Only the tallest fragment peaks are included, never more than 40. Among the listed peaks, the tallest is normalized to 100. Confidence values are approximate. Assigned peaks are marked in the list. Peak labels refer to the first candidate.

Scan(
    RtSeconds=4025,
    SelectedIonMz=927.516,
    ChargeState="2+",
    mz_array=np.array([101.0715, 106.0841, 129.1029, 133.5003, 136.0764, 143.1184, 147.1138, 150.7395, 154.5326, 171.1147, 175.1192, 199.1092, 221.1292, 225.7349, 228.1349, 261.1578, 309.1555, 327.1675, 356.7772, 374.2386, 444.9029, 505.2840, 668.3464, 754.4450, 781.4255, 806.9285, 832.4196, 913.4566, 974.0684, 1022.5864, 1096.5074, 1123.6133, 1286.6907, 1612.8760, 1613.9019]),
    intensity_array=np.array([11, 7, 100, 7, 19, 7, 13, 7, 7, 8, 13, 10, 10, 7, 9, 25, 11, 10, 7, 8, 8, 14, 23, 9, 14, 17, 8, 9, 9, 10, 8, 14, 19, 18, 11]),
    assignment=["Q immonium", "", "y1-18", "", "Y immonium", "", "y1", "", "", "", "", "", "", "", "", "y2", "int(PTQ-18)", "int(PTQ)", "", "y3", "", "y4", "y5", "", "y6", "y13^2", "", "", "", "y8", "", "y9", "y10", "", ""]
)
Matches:
1. LKPTQYTQLLYMLNK, probability 0.99
Matched intensity: 63%
Cleavages seen: 10 of 14
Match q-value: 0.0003
Protein: Small ribosomal subunit protein uS9m (MRPS9, P38120)
Position in protein: 98-112
Neutral mass: 1853.017 Da
Residues the ladder does not order: L1-K2, P3-Q5, Q8-L9

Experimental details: The analysed material came from Saccharomyces cerevisiae. Percoll-gradient purified mitochondria from YPGlyA-grown cells, guanidine lysis, acetone precipitation, tryptic digestion; Evosep One with Orbitrap Exploris 480, DDA positive mode; searches include phosphoadenosine (HKSTY) and phosphorylation variable modifications. Sample conditions: material: mitochondria; genotype: fmp40 deletion; method: Orbitrap Exploris 480, DDA positive mode. Proteolysis: trypsin. Fragmentation | HCD.